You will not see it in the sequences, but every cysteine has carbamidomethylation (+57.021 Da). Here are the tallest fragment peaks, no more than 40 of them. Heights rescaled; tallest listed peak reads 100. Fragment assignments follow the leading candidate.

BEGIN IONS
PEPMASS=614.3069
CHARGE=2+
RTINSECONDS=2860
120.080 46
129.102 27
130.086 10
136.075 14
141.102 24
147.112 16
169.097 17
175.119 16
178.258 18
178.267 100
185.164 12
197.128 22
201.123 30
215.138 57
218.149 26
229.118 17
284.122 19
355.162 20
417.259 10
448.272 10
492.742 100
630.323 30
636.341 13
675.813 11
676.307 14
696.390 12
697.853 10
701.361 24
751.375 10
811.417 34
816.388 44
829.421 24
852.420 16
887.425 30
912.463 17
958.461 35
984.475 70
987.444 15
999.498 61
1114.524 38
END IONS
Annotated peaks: 147.112 -> y1 +K | 448.272 -> y4 +STI | 696.390 -> y6 +FT | 811.417 -> y7 +D | 912.463 -> y8 +T | 999.498 -> y9 +S | 1114.524 -> y10 +D | 229.118 -> b2 +LD | 129.102 -> y1-H2O | 130.086 -> y1-NH3 | 201.123 -> a2 | 120.080 -> F immonium
First choice: LDSTDFTSTIK
Est. probability: 0.99
Calculated mass: 1226.6030 Da | Explained intensity: 28% | Cleavages seen: 7 of 10 | Order not fixed by the main ion series: F6-T7, S8-I10
Further peaks fit a co-eluting peptide: EIPADAPWEAK [z=2] - 218.149 -> y2 | 630.323 -> y5 | 701.361 -> y6 | 816.388 -> y7 | 887.425 -> y8 | 984.475 -> y9

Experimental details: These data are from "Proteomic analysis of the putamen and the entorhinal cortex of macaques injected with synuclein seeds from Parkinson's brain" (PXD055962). Sample details: organism: Papio (baboon). Proteins were subjected to digestion with trypsin. MS/MS on Orbitrap Fusion Lumos, fragmentation by HCD.